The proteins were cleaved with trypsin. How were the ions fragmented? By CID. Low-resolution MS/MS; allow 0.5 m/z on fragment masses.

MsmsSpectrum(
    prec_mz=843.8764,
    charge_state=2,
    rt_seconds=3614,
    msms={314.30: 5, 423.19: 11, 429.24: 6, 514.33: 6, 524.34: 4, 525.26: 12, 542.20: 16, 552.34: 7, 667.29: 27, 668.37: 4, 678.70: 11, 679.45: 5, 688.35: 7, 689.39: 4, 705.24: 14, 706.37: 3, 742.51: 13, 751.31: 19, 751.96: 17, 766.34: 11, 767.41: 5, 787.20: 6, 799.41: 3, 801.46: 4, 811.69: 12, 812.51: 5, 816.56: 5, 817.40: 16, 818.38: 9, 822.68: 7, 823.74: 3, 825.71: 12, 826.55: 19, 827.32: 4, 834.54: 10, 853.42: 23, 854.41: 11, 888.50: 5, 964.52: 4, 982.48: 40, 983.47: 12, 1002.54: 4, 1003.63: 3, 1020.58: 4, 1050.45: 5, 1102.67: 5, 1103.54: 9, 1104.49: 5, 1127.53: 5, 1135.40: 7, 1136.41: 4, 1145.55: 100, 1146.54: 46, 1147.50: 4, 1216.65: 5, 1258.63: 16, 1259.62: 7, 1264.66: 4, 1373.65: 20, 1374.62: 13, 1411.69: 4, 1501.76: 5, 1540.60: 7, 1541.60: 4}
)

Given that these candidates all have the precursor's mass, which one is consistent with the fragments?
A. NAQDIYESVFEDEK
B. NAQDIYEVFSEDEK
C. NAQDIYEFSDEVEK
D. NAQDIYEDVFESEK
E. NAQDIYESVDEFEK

It is E, NAQDIYESVDEFEK. b and y ions matched to peaks: 18 for A, 15 for B, 16 for C, 15 for D and 22 for E.

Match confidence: high, 99%
Marked peaks:
314.30	b3
423.19	y3
429.24	b4
514.33	a5
524.34	b5-H2O
525.26	b5-NH3
542.20	b5
552.34	y4
667.29	y5
668.37	y5 13C
688.35	b6-NH3
689.39	b6-NH3 13C
705.24	b6
706.37	b6 13C
742.51	y12-H2O²⁺
751.31	y12²⁺
766.34	y6
767.41	y6 13C
817.40	b7-NH3
818.38	b7-NH3 13C
834.54	b7
853.42	y7
854.41	y7 13C
964.52	y8-H2O
982.48	y8
983.47	y8 13C
1002.54	b9-H2O
1020.58	b9
1127.53	y9-H2O
1135.40	b10
1136.41	b10 13C
1145.55	y9
1146.54	y9 13C
1258.63	y10
1259.62	y10 13C
1264.66	b11
1373.65	y11
1374.62	y11 13C
1411.69	b12
1501.76	y12
1540.60	b13
1541.60	b13 13C